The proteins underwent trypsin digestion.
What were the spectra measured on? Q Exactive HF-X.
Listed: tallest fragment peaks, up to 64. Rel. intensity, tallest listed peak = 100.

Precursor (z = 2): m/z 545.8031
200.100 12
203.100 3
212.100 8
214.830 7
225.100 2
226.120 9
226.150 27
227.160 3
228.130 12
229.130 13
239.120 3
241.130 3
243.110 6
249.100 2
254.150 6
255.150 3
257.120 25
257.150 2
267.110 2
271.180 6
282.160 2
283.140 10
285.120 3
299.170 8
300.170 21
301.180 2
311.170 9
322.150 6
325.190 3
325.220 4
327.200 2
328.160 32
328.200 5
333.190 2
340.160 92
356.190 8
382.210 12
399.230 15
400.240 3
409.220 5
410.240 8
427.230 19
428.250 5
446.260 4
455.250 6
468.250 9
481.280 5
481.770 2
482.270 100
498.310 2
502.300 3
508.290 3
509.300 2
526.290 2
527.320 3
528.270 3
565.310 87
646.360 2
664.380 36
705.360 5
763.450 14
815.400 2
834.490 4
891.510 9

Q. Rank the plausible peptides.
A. AGAGAVVPKPSH
How sure: near certain, 99%

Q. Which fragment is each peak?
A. 243.110 -> y2 | 340.160 -> y3 | 468.250 -> y4 | 565.310 -> y5 | 664.380 -> y6 | 763.450 -> y7 | 834.490 -> y8 | 891.510 -> y9 | 446.260 -> y9^2+ | 481.770 -> y10^2+ | 200.100 -> b3 | 257.120 -> b4 | 328.160 -> b5 | 427.230 -> b6 | 526.290 -> b7 | 225.100 -> y2-18 | 322.150 -> y3-18 | 646.360 -> y6-18 | 409.220 -> b6-18 | 508.290 -> b7-18 | 229.130 -> a4 | 299.170 -> AGAV internal | 327.200 -> GAVV internal | 410.240 -> PKPS internal

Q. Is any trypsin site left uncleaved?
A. Missed cleavages: none.

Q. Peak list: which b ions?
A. b3, b4, b5, b6 and b7.

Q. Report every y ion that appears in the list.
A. y2, y3, y4, y5, y6, y7, y8, y9 and y10.

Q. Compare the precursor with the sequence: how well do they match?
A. Calculation gives m/z 545.8038, hence an error of -1.3 ppm.